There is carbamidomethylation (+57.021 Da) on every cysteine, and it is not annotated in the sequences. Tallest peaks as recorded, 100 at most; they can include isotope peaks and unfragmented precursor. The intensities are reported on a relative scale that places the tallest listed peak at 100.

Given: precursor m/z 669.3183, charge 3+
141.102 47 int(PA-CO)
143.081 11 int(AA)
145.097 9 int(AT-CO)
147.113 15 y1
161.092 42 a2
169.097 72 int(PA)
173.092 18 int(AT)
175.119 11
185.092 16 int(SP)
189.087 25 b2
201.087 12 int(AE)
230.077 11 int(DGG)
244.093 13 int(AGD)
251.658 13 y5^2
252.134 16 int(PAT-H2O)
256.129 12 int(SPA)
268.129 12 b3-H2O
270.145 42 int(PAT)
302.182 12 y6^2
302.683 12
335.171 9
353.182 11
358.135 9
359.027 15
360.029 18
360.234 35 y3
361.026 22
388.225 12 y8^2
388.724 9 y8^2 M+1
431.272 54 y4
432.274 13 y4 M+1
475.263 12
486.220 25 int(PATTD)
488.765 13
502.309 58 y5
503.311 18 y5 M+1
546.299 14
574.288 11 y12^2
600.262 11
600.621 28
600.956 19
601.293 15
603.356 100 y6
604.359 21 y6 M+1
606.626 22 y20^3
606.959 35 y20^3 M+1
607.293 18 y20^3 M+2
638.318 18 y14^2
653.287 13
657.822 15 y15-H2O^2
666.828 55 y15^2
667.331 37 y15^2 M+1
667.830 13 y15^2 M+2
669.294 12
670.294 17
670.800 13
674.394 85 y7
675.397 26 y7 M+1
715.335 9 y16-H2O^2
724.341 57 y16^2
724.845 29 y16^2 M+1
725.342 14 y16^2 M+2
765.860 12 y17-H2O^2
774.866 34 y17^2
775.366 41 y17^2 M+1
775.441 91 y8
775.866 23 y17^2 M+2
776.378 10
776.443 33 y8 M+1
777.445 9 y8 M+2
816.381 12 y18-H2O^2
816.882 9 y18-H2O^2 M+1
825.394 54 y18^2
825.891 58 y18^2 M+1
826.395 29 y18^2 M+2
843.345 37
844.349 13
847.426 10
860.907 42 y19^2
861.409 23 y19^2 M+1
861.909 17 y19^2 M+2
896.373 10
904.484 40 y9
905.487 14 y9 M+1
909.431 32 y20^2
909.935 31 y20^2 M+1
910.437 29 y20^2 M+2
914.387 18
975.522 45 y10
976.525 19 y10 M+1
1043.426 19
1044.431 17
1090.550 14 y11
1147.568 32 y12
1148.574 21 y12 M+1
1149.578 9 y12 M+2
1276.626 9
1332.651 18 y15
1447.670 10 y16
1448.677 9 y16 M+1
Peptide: TSPATTDGGAGDAETATAAGRK, probability 99%
Error: -0.9 ppm
Backbone bonds with an ion: 18 of 21
Observed mass: 2004.933 Da
Order taken from the database: T1-S2, G9-A10, G20-R21

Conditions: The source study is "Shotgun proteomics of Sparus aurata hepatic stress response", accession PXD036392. The biological material was derived from Sparus aurata. Sample details: material: liver; trial: overcrowding; time: 54 days. Protease for the digest: trypsin. Note that the instrument was Q Exactive.